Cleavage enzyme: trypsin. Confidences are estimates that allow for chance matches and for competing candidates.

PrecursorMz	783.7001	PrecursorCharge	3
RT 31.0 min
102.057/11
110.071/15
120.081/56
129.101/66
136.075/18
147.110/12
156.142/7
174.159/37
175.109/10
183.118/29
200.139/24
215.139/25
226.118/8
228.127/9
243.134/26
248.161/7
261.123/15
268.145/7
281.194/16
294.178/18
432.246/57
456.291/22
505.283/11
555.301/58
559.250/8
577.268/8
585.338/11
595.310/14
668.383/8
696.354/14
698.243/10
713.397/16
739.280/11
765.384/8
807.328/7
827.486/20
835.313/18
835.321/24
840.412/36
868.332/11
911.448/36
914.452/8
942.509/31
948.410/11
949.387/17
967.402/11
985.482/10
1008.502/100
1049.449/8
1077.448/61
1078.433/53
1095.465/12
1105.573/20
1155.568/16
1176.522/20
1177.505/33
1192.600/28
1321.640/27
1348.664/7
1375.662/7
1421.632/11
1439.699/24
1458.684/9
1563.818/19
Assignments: 248.16 -> y(2), 432.25 -> y(4), 595.31 -> y(5), 696.35 -> y(6), 840.41 -> y(8), 911.45 -> y(9), 1008.50 -> y(10), 1155.57 -> y(11), 1095.47 -> b(9), 129.10 -> y(1)-H2O, 765.38 -> y(7)-H2O, 835.32 -> b(7)-H2O, 948.41 -> b(8)-H2O, 949.39 -> b(8)-NH3, 1077.45 -> b(9)-H2O, 1078.43 -> b(9)-NH3, 1176.52 -> b(10)-H2O, 1177.51 -> b(10)-NH3, 1421.63 -> b(12)-NH3, 200.14 -> a(2), 215.14 -> int. LE-CO, 226.12 -> int. PAG, 243.13 -> int. LE, 261.12 -> int. YP, 102.06 -> immonium E, 110.07 -> immonium H, 120.08 -> immonium F, 136.08 -> immonium Y
Peptide: QVEDEDHLEVFPAGSTYPSTK
Posterior probability: 0.99
Calculated monoisotopic mass: 2348.0808 Da | Mass error: -1.0 ppm | Bonds covered: 9 of 20 | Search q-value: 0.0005